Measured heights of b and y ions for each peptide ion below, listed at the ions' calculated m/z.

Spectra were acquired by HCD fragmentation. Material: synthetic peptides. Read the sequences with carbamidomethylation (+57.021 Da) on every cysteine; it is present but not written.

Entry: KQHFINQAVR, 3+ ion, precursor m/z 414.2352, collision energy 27
175.119 28 y1
197.614 2 b3^2
237.145 2 y4^2
257.161 7 b2
271.148 12 b4^2
274.187 28 y2
294.167 3 y5^2
327.690 19 b5^2
345.224 68 y3
350.709 2 y6^2
384.711 14 b6^2
394.220 48 b3
424.243 1 y7^2
448.741 6 b7^2
473.283 60 y4
484.259 5 b8^2
492.772 6 y8^2
541.288 45 b4
556.802 1 y9^2
587.326 100 y5
654.372 11 b5
700.410 14 y6
768.415 3 b6
847.478 6 y7

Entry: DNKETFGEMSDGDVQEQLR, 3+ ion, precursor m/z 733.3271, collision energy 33
175.119 26 y1
230.077 5 b2
288.203 15 y2
337.185 3 y5^2
358.172 6 b3
386.719 4 y6^2
416.262 26 y3
461.201 3 b8^2
487.215 13 b4
545.304 58 y4
573.773 1 y10^2
588.262 12 b5
639.293 3 y11^2
673.363 100 y5
735.331 11 b6
772.431 47 y6
792.352 7 b7
887.458 22 y7
921.395 32 b8
944.480 58 y8
1052.435 7 b9
1059.506 39 y9
1146.539 44 y10
1277.579 6 y11
1426.543 7 b13

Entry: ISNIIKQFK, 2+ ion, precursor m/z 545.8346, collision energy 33
147.113 84 y1
201.123 39 b2
294.181 17 y2
315.166 55 b3
388.755 6 y6^2
422.240 27 y3
428.250 26 b4
445.777 35 y7^2
489.293 100 y8^2
550.335 52 y4
663.419 97 y5
776.503 32 y6
890.546 48 y7
944.556 11 b8
977.578 63 y8

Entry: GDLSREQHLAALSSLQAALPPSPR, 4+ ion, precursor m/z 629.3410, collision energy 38
175.119 5 y1
228.632 2 y4^2
272.172 4 y2
277.158 18 y5^2
359.204 3 y3
456.257 23 y4
462.220 11 b8^2
518.762 14 b9^2
553.309 100 y5
589.799 51 b11^2
646.341 23 b12^2
658.315 2 b6
666.393 12 y6
689.857 10 b13^2
719.387 1 b21^3
733.373 10 b14^2
737.430 9 y7
786.374 4 b7
789.915 4 b15^2
808.468 9 y8
853.945 6 b16^2
889.463 3 b17^2
923.433 5 b8
929.021 1 y18^2
936.526 2 y9
1036.517 3 b9
1107.554 3 b10
1178.591 3 b11

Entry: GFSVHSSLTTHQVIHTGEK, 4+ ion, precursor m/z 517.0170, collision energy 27
147.113 13 y1
205.097 8 b2
286.145 1 y5^2
292.129 2 b3
333.177 1 y3
383.872 1 y10^3
417.554 1 y11^3
434.225 5 y4
456.251 2 y8^2
513.271 2 y14^3
524.780 11 y9^2
558.957 47 y15^3
571.283 5 y5
575.304 10 y10^2
591.980 10 y16^3
620.990 100 y17^3
625.828 6 y11^2
640.318 5 b18^3
670.013 2 y18^3
684.367 6 y6
691.347 2 b13^2
725.886 7 y13^2
747.889 2 b14^2
769.402 15 y14^2
783.436 4 y7
837.932 7 y15^2
911.495 4 y8

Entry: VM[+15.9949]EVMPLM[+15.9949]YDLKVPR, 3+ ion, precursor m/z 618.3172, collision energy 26
247.111 44 b2
272.172 13 y2
306.713 7 y5^2
364.227 2 y6^2
371.240 10 y3
376.154 39 b3
445.758 4 y7^2
475.222 19 b4
499.335 7 y4
519.276 6 y8^2
575.818 3 y9^2
606.263 5 b5
612.419 10 y5
624.344 98 y10^2
689.865 91 y11^2
727.446 8 y6
739.399 40 y12^2
803.920 100 y13^2
816.399 2 b7
877.438 11 y14^2
890.509 13 y7
1037.545 3 y8
1247.682 7 y10

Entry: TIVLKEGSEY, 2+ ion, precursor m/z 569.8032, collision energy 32
182.081 23 y1
215.139 75 b2
314.207 16 b3
371.229 4 b7^2
427.292 2 b4
584.220 7 y5
712.315 47 y6
741.451 1 b7
825.399 52 y7
828.483 1 b8
924.467 100 y8
957.525 2 b9
1037.551 2 y9

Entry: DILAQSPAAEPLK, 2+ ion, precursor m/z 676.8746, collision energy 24
147.113 4 y1
229.118 79 b2
342.202 84 b3
357.250 33 y3
363.213 3 y7^2
413.239 46 b4
470.759 11 y9^2
486.292 10 y4
506.277 4 y10^2
541.298 11 b5
557.329 3 y5
562.819 39 y11^2
628.330 21 b6
725.419 79 y7
812.451 100 y8
867.457 3 b9
940.510 77 y9
996.500 8 b10
1011.547 82 y10
1124.631 25 y11
1206.636 2 b12

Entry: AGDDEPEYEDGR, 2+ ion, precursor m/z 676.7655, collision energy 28
129.066 4 b2
175.119 1 y1
232.140 11 y2
244.093 8 b3
347.167 5 y3
359.120 11 b4
433.188 15 y7^2
476.210 7 y4
488.162 9 b5
639.273 12 y5
768.316 6 y6
865.369 100 y7
994.411 7 y8
1109.438 5 y9
1224.465 2 y10
1281.487 1 y11

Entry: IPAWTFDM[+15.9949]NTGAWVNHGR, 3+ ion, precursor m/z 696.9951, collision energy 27
175.119 8 y1
211.144 41 b2
232.140 5 y2
282.181 22 b3
291.659 11 y5^2
369.199 22 y3
384.699 43 y6^2
448.728 24 y8^2
468.261 11 b4
483.242 68 y4
499.252 5 y9^2
556.273 8 y10^2
582.311 65 y5
629.791 11 y11^2
687.304 32 y12^2
760.839 41 y13^2
768.390 78 y6
811.362 100 y14^2
831.404 11 b7
839.427 24 y7
896.449 81 y8
904.402 92 y15^2
939.921 97 y16^2
988.447 54 y17^2
997.496 19 y9
1092.482 19 b9
1321.588 22 b12

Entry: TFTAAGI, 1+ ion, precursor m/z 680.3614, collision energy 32
132.102 18 y1
189.123 40 y2
249.123 100 b2
260.160 45 y3
350.171 68 b3
421.208 18 b4
432.245 17 y5
492.245 13 b5
549.267 13 b6

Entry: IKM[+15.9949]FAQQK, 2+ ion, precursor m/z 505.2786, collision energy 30
147.113 40 y1
242.186 34 b2
275.171 9 y2
389.222 9 b3
403.230 6 y3
448.737 94 y7^2
474.267 20 y4
621.336 40 y5
735.386 6 b6
768.371 100 y6
896.466 9 y7